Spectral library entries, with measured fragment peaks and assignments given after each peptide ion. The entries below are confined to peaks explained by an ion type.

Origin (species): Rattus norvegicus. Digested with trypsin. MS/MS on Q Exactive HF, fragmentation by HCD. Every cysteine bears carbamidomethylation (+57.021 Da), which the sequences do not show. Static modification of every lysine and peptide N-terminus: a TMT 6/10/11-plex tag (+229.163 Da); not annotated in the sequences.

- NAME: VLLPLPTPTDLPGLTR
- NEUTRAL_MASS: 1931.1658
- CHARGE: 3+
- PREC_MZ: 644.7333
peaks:
  155.081 <42> "int(PG)"
  171.113 <277> "int(GL)"
  175.119 <108> "y1"
  183.149 <75> "int(LP-CO)"
  199.109 <190> "int(PT)"
  211.144 <58> "int(LP)"
  230.171 <211> "cleaved tag"
  314.136 <93> "int(PTD)"
  329.240 <136> "b1"
  427.219 <56> "int(PTDL)"
  442.323 <311> "b2"
  485.271 <148> "y9²⁺"
  543.325 <419> "y5"
  555.408 <999> "b3"
  652.461 <134> "b4"
  656.412 <255> "y6"
  737.547 <84> "a5"
  765.548 <678> "b5"
  771.436 <136> "y7"
  872.491 <181> "y8"
  969.541 <410> "y9"
  1070.587 <83> "y10"
  1149.621 <97> "y11-H2O"
  1167.625 <149> "y11"
END
Posterior probability: 99%

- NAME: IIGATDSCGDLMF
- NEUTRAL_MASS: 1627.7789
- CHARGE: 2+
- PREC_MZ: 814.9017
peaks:
  104.053 <564> "M immonium"
  120.081 <255> "F immonium"
  133.043 <253> "C(cam) immonium"
  166.086 <109> "y1"
  217.083 <64> "int(TD)"
  217.137 <114> "int(LM-CO)"
  218.060 <51> "int(CG)"
  230.171 <367> "cleaved tag"
  245.131 <95> "int(LM)"
  248.070 <73> "int(SC)"
  286.140 <69> "int(GDL)"
  297.127 <305> "y2"
  315.259 <78> "a1"
  333.087 <396> "int(CGD)"
  343.256 <257> "b1"
  420.121 <207> "int(DSCG)"
  456.339 <253> "b2"
  513.361 <114> "b3"
  584.399 <480> "b4"
  685.445 <304> "b5"
  800.474 <584> "b6"
  869.492 <131> "b7-H2O"
  887.504 <426> "b7"
  1219.585 <999> "b10"
  1332.677 <158> "b11"
END
Posterior probability: 99%